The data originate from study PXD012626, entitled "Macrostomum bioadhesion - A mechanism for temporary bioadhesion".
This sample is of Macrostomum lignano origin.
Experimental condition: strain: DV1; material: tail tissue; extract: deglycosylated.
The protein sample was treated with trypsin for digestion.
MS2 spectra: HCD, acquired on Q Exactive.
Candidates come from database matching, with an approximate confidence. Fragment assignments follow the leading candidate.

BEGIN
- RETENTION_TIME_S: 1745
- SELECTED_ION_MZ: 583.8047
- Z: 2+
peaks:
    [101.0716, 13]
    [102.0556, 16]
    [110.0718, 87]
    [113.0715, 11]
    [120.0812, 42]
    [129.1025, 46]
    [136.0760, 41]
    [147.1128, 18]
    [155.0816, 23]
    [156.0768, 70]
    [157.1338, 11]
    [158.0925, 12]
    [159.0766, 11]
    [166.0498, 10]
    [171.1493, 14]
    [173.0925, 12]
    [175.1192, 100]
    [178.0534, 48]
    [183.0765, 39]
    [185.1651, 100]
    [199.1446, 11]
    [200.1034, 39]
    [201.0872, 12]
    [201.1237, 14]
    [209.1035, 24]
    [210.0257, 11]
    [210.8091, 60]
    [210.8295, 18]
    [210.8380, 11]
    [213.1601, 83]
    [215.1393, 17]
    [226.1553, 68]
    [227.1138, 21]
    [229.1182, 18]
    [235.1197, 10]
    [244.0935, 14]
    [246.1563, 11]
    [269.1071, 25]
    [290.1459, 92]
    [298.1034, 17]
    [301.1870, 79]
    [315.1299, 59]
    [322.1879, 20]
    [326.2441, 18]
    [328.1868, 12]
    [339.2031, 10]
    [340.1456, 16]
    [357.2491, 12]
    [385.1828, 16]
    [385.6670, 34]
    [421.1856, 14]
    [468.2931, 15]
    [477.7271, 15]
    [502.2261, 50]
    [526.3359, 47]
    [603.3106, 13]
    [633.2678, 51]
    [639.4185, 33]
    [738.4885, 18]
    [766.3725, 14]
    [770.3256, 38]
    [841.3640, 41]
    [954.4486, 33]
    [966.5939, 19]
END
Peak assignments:
- y1 +R, 175.1192
- y2 +D, 290.1459
- y4 +PD, 502.2261
- y5 +M, 633.2678
- y6 +H, 770.3256
- y6++, 385.6670
- y7 +A, 841.3640
- y7++, 421.1856
- y8 +I, 954.4486
- y8++, 477.7271
- b2 +VI, 213.1601
- b3 +I, 326.2441
- y1-NH3, 158.0925
- a2, 185.1651
- internal IAH, 322.1879
- internal AHM, 340.1456
- imm. H, 110.0718
Suggested sequence: VIIAHMPDDR, probability 0.99
Formula: C50H83N15O15S
Neutral mass: 1165.595 Da